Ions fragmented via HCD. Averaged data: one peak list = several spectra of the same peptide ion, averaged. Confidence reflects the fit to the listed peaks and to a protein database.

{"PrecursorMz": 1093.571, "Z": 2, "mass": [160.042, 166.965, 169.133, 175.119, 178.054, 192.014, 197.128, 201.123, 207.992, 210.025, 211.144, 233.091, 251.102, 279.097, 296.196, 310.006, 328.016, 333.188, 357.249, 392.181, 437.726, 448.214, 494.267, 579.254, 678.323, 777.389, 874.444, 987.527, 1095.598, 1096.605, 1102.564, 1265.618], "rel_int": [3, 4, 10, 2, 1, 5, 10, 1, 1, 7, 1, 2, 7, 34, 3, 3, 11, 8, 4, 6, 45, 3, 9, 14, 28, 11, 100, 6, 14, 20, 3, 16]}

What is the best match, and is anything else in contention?
VMYSIAKKYDIPVVMDSAR
Estimated confidence: very high, 99%
Also possible: nothing close

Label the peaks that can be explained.
169.13 -> internal PV-CO, 175.12 -> y1+, 197.13 -> internal PV, 201.12 -> internal SI, 211.14 -> internal IP, 233.09 -> internal YS-H2O, 251.10 -> internal YS, 279.10 -> internal YD, 296.20 -> internal PVV, 333.19 -> y3+, 392.18 -> internal YDI, 448.21 -> y4+, 494.27 -> y9++, 579.25 -> y5+, 678.32 -> y6+, 777.39 -> y7+, 874.44 -> y8+, 987.53 -> y9+, 1102.56 -> y10+, 1265.62 -> y11+

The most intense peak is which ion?
The ion y8+ accounts for m/z 874.444: the last 8 residues (PVVMDSAR), charge 1+.

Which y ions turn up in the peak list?
y1, y3, y4, y5, y6, y7, y8, y9, y10 and y11.

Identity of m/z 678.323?
m/z 678.323 is y6+: the last 6 residues (VMDSAR), charge 1+.